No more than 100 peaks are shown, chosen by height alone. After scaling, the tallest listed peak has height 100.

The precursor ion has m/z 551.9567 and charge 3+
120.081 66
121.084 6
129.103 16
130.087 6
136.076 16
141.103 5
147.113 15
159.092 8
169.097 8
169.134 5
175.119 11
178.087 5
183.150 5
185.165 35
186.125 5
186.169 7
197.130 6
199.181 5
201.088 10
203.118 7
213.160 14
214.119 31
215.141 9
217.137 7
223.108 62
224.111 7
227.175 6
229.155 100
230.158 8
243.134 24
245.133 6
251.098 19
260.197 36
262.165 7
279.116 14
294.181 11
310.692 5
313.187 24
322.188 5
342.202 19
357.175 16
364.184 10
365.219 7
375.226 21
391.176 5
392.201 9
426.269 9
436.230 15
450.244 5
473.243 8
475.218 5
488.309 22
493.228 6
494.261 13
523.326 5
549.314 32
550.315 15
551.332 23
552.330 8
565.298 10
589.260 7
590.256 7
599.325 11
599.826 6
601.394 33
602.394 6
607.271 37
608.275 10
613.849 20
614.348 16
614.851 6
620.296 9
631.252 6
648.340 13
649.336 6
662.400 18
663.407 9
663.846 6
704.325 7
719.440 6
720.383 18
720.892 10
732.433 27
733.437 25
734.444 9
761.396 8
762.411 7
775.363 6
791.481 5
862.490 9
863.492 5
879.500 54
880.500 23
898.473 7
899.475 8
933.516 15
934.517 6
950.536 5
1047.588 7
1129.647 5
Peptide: SYLENPAFMLLDLK
Confidence: confident
Modifications: none
Precursor mass error: -0.1 ppm
Matched intensity: 42%
Protein match: Lipoamide acyltransferase component of branched-chain alpha-keto acid dehydrogenase complex, mitochondrial (DBT, P11181)
Organism: Bos taurus
Neutral mass: 1652.848 Da
Assigned peaks: 120.08 -> imm. F; 121.08 -> imm. F 13C; 129.10 -> y1-H2O; 130.09 -> y1-NH3; 136.08 -> imm. Y; 147.11 -> y1; 223.11 -> a2; 224.11 -> a2 13C; 260.20 -> y2; 342.20 -> internal LLD; 357.18 -> internal LEN; 364.18 -> b3; 375.23 -> y3; 392.20 -> internal FML; 473.24 -> internal MLLD; 475.22 -> b4-H2O; 488.31 -> y4; 493.23 -> b4; 589.26 -> b5-H2O; 601.39 -> y5; 602.39 -> y5 13C; 607.27 -> b5; 608.28 -> b5 13C; 704.33 -> b6; 732.43 -> y6; 775.36 -> b7; 879.50 -> y7; 880.50 -> y7 13C; 933.52 -> y8-NH3; 934.52 -> y8-NH3 13C; 950.54 -> y8; 1047.59 -> y9
Further peaks fit a co-eluting peptide: VNVIPPVAEAIINFR, charge 3, m/z 551.32; its peaks: 175.12 -> y1; 214.12 -> b2; 313.19 -> b3; 322.19 -> y2; 426.27 -> b4; 436.23 -> y3; 523.33 -> b5; 549.31 -> y4; 662.40 -> y5; 719.44 -> b7; 733.44 -> y6

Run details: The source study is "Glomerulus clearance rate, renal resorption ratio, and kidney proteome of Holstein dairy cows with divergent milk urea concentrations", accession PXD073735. Material from Bos taurus was analysed. Sample conditions: strain: German Holstein; material: kidney cortex and medulla; medium: total mixed ration, 15% crude protein. Digestion: trypsin. MS used: Q Exactive HF.